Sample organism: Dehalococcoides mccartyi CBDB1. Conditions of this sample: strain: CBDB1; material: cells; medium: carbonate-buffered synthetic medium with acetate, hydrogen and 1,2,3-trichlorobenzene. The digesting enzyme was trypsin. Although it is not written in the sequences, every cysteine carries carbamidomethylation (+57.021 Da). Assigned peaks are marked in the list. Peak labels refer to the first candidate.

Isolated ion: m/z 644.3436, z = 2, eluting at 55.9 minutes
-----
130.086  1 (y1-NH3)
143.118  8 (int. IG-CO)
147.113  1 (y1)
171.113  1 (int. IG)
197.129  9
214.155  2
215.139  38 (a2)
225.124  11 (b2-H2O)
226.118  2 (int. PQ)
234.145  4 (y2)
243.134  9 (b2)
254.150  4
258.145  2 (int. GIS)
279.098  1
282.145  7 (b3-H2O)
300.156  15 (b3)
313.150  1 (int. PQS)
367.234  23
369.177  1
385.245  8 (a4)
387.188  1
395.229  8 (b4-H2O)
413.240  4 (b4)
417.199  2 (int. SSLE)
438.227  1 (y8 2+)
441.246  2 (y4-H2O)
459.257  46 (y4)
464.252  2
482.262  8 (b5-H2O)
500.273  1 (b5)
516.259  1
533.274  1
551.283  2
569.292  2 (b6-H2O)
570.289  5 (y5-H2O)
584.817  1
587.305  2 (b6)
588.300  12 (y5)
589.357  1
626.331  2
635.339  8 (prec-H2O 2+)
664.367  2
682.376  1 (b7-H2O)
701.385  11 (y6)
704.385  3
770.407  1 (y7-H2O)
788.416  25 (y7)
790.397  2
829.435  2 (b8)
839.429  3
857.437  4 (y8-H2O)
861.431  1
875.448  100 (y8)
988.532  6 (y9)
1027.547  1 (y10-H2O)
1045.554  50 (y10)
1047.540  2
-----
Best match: EIGISSLEPQSK (prob. 0.99)
Molecular formula: C55H94N14O21; Theoretical neutral mass: 1286.6718 Da; Explained intensity: 87%; Bonds covered: 9 of 11; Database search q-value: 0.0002; Protein's organism: Dehalococcoides mccartyi; Residues whose order the peaks leave open: E1-I2, P9-Q10